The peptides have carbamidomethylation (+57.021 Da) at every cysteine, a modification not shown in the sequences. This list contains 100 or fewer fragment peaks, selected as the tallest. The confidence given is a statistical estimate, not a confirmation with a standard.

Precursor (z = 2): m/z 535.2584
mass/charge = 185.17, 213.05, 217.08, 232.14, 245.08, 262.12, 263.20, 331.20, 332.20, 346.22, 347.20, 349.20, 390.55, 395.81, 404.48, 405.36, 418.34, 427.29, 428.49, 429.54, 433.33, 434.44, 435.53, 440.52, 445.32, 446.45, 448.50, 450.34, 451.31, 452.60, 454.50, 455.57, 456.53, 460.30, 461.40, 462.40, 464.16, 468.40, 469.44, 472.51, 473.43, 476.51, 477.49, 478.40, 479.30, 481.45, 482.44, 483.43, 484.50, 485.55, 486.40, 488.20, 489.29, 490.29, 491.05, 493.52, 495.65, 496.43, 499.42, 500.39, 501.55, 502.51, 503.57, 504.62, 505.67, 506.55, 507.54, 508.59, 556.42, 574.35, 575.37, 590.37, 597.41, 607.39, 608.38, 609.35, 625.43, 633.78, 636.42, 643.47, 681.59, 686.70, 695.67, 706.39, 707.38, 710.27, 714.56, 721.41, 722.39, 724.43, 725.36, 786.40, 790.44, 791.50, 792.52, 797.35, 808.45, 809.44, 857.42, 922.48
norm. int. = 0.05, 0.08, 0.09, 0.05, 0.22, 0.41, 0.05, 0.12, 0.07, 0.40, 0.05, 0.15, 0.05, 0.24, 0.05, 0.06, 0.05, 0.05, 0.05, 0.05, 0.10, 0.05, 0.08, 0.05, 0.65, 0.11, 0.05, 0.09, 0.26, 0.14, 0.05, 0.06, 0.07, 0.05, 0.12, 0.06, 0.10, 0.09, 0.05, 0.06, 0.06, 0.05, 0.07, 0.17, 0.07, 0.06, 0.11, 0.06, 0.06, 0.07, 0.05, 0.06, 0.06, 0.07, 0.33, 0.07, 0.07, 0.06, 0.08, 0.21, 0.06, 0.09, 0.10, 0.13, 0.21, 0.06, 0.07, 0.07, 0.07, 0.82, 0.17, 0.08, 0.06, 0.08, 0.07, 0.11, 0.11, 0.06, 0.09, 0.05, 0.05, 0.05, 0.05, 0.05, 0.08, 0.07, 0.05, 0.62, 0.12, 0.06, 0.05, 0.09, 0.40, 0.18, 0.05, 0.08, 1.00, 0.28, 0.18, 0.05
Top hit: FNSFEVNGR, probability 99%
Modifications: none
Calculated mass: 1068.4989 Da
Intensity explained: 45%
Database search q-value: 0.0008
Residues the ladder does not order: G8-R9
Explained peaks: y(2) at 232.14; y(3) at 346.22; y(4) at 445.32; y(5) at 574.35; y(6) at 721.41; y(7) at 808.45; y(8) at 922.48; b(2) at 262.12; b(3) at 349.20; b(5) at 625.43; b(6) at 724.43; y(5)-H2O at 556.42; b(2)-NH3 at 245.08; b(3)-H2O at 331.20; b(5)-H2O at 607.39; b(6)-H2O at 706.39; b(6)-NH3 at 707.38; y(4) isotope at 446.45; y(5) isotope at 575.37; y(6) isotope at 722.39; y(7) isotope at 809.44

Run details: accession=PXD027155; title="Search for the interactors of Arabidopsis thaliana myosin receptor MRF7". The sample under study is from Arabidopsis thaliana. Experimental condition: strain: Col-0; material: whole seedlings; genotype: overexpression of GFP-ΔMRF7 (lacking DUF593); treatment: GFP-Trap pull-down; time: 2 weeks; medium: half-strength MS agar; extract: GFP-Trap co-immunoprecipitate, in-gel trypsin digest. Enzymatic digestion was performed using trypsin. Tandem mass spectra were obtained on LTQ Orbitrap Velos by means of CID fragmentation. Fragment m/z values are accurate only to about 0.5.